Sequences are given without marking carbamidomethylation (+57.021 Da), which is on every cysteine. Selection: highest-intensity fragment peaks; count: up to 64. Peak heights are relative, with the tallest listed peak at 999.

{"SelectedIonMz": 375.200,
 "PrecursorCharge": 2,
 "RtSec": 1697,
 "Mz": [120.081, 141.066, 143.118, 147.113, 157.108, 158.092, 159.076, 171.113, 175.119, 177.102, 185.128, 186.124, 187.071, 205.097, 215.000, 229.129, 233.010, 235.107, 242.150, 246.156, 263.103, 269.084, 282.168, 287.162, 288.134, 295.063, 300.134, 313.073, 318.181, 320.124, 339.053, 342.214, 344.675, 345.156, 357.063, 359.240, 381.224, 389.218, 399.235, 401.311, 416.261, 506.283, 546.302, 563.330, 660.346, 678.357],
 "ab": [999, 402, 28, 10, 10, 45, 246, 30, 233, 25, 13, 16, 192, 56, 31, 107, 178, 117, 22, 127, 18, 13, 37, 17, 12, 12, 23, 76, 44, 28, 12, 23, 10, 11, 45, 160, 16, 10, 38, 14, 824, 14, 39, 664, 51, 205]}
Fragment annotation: 175.12 -> y1 +R | 246.16 -> y2 +A | 359.24 -> y3 +L | 416.26 -> y4 +G | 563.33 -> y5 +F | 282.17 -> y5^2 | 678.36 -> y6 +D | 187.07 -> b2 +AD | 157.11 -> y1-18 | 158.09 -> y1-17 | 229.13 -> y2-17 | 342.21 -> y3-17 | 399.24 -> y4-17 | 546.30 -> y5-17 | 660.35 -> y6-18 | 159.08 -> a2 | 143.12 -> int GL-28 | 171.11 -> int GL | 177.10 -> int FG-28 | 185.13 -> int LA | 205.10 -> int FG | 235.11 -> int DF-28 | 242.15 -> int GLA | 263.10 -> int DF | 318.18 -> int FGL | 320.12 -> int DFG | 389.22 -> int FGLA | 120.08 -> imm. F
Candidate: ADFGLAR
P(correct): 0.99
Modifications: none
Chemical formula: C33H52N10O10
Theoretical neutral mass: 748.3868 Da
Bond coverage: 6 of 6
Precursor neutral mass: 748.385 Da
Termini: one end was not made by the enzyme

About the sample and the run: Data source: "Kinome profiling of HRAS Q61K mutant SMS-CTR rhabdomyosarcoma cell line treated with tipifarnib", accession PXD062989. The sample derives from Homo sapiens. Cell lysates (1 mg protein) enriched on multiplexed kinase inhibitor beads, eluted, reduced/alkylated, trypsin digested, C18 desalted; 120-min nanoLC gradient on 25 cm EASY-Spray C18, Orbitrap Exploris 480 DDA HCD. Proteins were subjected to digestion with trypsin. Fragmentation was carried out by HCD.